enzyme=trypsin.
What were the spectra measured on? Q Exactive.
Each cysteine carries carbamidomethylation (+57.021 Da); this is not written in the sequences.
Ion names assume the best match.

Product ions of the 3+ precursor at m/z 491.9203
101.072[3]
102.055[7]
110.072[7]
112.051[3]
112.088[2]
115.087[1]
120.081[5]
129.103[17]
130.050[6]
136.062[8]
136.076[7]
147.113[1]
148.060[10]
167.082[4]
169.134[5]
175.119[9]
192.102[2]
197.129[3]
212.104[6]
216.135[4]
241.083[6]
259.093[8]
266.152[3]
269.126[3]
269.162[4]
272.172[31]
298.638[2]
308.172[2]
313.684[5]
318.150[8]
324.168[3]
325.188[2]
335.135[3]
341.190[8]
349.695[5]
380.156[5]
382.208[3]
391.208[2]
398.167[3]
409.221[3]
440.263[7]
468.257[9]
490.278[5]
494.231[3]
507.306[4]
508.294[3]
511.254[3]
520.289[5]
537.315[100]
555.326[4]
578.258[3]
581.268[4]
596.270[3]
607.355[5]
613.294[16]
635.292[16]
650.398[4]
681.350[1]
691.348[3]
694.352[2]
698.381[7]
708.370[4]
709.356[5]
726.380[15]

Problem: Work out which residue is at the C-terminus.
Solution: Arginine, written R.

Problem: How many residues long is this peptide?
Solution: A total of 13 residues.

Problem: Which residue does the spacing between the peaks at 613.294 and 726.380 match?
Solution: With a residue mass of 113.084, leucine or isoleucine (L/I) matches the gap of 113.086.

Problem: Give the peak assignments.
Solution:
102.055 → immonium E
112.088 → immonium R-NH3
169.134 → internal PV-CO
175.119 → y1+
197.129 → internal PV
212.104 → internal PN
216.135 → b2+
269.126 → internal GPN
269.162 → y5-H3PO4++
272.172 → y2+
298.638 → b6-NH3++
318.150 → y5++
325.188 → internal PNI
341.190 → y3-H3PO4+
382.208 → internal GPNI
398.167 → internal EGPN
440.263 → y4-H3PO4+
537.315 → y5-H3PO4+
596.270 → b6-NH3+
613.294 → b6+
635.292 → y5+
650.398 → y6-H3PO4+
698.381 → a7+
708.370 → b7-H2O+
709.356 → b7-NH3+
726.380 → b7+

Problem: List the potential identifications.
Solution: SKEGPNIIPVS(ph)PR (prob. 99%)

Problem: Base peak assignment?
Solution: m/z 537.315 corresponds to y5-H3PO4+, i.e. the last 5 residues (PVSPR), charge 1+ after loss of phosphoric acid.

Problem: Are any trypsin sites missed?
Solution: 1 missed, following K2.

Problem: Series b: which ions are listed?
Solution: b2, b6 and b7.